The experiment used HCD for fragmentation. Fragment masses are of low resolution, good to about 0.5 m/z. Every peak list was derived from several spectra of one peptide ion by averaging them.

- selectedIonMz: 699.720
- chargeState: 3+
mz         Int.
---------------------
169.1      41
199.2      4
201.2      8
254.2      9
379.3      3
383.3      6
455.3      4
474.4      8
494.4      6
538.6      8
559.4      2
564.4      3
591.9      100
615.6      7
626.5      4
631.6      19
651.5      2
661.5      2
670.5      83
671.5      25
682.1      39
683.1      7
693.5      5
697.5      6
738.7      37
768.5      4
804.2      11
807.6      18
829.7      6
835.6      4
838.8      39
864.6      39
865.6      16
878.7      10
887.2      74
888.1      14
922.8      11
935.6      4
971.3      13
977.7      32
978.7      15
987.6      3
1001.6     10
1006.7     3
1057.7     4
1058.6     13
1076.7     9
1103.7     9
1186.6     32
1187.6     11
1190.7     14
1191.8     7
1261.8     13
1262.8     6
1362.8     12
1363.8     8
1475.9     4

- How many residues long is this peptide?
  Its length is 21 residues.

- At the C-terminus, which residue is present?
  R (arginine).

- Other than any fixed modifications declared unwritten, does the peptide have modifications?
  No, none.

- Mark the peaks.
  254.2 b3 | 559.4 y16³⁺ | 591.9 y17³⁺ | 615.6 y18³⁺ | 631.6 y12²⁺ | 670.5 y6 | 671.5 y6 iso1 | 682.1 y13²⁺ | 738.7 y14²⁺ | 807.6 y7 | 829.7 y16-H2O²⁺ | 838.8 y16²⁺ | 864.6 y8 | 865.6 y8 iso1 | 887.2 y17²⁺ | 922.8 y18²⁺ | 971.3 y19²⁺ | 977.7 y9 | 978.7 y9 iso1 | 1076.7 y10 | 1103.7 b12-NH3 | 1190.7 y11 | 1191.8 y11 iso1 | 1261.8 y12 | 1262.8 y12 iso1 | 1362.8 y13 | 1363.8 y13 iso1 | 1475.9 y14

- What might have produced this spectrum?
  {"GVPAPAELTANVLGHPTPSLR": "very high, 99%"}

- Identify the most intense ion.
  m/z 591.9 is labelled y17³⁺, which refers to the last 17 residues (PAELTANVLGHPTPSLR), charge 3+.

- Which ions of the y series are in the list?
  y6, y7, y8, y9, y10, y11, y12, y13, y14, y16, y17, y18 and y19.

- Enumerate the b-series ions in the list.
  b3.

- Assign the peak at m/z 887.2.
  The signal at m/z 887.2 is annotated y17²⁺: the last 17 residues (PAELTANVLGHPTPSLR), charge 2+.